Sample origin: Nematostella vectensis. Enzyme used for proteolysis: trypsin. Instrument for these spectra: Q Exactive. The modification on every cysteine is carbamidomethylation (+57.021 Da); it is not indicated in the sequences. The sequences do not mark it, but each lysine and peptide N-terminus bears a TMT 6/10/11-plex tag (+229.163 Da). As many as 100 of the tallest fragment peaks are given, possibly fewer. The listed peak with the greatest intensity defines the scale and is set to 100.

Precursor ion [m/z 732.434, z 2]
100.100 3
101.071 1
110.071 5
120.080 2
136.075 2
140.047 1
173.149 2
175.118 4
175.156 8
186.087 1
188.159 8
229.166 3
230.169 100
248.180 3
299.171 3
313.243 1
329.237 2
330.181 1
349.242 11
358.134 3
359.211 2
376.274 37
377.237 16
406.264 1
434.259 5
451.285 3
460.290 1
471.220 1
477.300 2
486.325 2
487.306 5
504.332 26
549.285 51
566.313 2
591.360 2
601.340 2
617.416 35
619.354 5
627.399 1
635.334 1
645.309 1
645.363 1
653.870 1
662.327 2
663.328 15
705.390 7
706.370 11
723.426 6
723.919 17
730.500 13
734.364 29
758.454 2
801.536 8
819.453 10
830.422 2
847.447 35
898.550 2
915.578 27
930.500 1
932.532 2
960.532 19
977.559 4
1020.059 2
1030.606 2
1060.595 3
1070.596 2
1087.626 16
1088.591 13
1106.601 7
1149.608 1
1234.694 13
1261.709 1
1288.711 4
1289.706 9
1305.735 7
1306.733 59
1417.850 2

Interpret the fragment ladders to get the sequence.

Precursor m/z 732.434, charge 2+, neutral mass 1462.853 Da.

With water plus a proton (19.018) as the starting point, the y ladder from the C-terminus reads:
y1 376.274: +357.256 = K(+229.16)
y2 504.332: +128.058 = Q
y3 617.416: +113.084 = L/I
y4 730.500: +113.084 = L/I
y5 801.536: +71.036 = A
y6 915.578: +114.042 = N
y7 1030.606: +115.028 = D
y8 1087.626: +57.020 = G
End of the y ladder to MH+: 376.23 = F with the terminal +229.16

With a proton (1.007) as the starting point, the b ladder from the N-terminus reads:
b1 377.237: +376.230 = F with the terminal +229.16
b2 434.259: +57.022 = G
b3 549.285: +115.026 = D
b4 663.328: +114.043 = N
b5 734.364: +71.036 = A
b6 847.447: +113.083 = L/I
b7 960.532: +113.085 = L/I
b8 1088.591: +128.059 = Q
The last b ion falls 357.26 short of MH+ minus water, which corresponds to K(+229.16)

The matched peptide reads FGDNAILQK and has a calculated mass of 1462.855 Da. Note that the steps do not separate L from I.

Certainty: confident, 99%
Assigned peaks:
* 230.169 = intact tag
* 549.285 = b3
* 376.274 = y1
* 847.447 = b6
* 617.416 = y3
* 734.364 = b5
* 915.578 = y6
* 504.332 = y2
* 960.532 = b7
* 723.919 = precursor-NH3++
* 377.237 = b1
* 1087.626 = y8
* 663.328 = b4
* 1088.591 = b8
* 730.500 = y4
* 706.370 = a5
* 349.242 = a1
* 819.453 = a6
* 801.536 = y5
* 723.426 = precursor-H2O++
* 434.259 = b2
* 487.306 = y2-NH3
* 1060.595 = a8
* 358.134 = int(GDNA)
* 299.171 = int(NAI)
* 1030.606 = y7
* 898.550 = y6-NH3
* 486.325 = y2-H2O
* 932.532 = a7
* 830.422 = b6-NH3
* 120.080 = Imm-F
* 101.071 = Imm-Q
* 635.334 = a4
* 406.264 = a2
* 186.087 = int(NA)